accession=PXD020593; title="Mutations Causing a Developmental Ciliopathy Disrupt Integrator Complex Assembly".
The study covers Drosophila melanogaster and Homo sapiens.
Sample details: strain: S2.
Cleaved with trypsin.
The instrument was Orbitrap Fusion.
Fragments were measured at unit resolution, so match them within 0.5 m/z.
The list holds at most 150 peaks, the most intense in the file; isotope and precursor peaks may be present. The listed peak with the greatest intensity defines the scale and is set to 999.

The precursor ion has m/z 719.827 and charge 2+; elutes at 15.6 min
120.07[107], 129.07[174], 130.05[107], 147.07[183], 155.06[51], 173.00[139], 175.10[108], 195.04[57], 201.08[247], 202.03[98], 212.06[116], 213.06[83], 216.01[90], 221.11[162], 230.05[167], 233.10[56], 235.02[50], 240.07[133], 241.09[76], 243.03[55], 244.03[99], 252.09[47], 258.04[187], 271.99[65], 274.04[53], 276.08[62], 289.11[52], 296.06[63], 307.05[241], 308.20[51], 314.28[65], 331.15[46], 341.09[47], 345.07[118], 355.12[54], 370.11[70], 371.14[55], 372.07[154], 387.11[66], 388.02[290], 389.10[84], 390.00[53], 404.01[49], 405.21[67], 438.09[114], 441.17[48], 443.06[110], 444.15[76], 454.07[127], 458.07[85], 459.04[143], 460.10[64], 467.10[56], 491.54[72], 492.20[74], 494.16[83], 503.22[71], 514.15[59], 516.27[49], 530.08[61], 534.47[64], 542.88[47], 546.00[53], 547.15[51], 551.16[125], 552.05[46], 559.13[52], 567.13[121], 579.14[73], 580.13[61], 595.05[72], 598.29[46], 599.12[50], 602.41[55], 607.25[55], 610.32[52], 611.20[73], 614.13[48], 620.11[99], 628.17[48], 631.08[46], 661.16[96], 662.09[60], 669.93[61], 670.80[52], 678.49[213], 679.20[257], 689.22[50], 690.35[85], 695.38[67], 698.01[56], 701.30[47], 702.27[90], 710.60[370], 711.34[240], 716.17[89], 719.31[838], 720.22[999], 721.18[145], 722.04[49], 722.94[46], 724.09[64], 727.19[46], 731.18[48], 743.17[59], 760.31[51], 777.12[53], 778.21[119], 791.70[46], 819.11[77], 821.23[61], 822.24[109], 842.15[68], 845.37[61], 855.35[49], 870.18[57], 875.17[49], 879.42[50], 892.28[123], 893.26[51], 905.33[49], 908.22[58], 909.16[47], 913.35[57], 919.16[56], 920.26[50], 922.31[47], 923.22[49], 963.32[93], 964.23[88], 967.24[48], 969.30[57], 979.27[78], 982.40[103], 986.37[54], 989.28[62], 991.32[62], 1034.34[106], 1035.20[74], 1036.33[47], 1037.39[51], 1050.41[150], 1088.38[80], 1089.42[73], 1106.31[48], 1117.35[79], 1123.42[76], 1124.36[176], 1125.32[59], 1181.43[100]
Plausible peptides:
  QEM(+15.99)AANVQLMC(+57.02)K - high
Mods: oxidation on M3 and carbamidomethylation on C11; Share of listed intensity explained: 25%; Neutral mass: 1437.639 Da; Order not shown by the fragments: Q1-E2
Fragment annotation:
y1 +K 147.07
y2 +C(+57.02) 307.05
y3 +M 438.09
y4 +L 551.16
y5 +Q 679.20
y6 +V 778.21
y7 +N 892.28
y8 +A 963.32
y9 +A 1034.34
y10 +M(+15.99) 1181.43
b2 +QE 258.04
b5 +M(+15.99)AA 547.15
b6 +N 661.16
y1-H2O 129.07
b2-H2O 240.07
b3-H2O 387.11
b3-NH3 388.02
b4-H2O 458.07
b4-NH3 459.04
b5-NH3 530.08
b7-NH3 743.17
a2 230.05
precursor-H2O++ 710.60
b3-NH3 M+1 389.10
y4 M+1 552.05
y7 M+1 893.26
y9 M+1 1035.20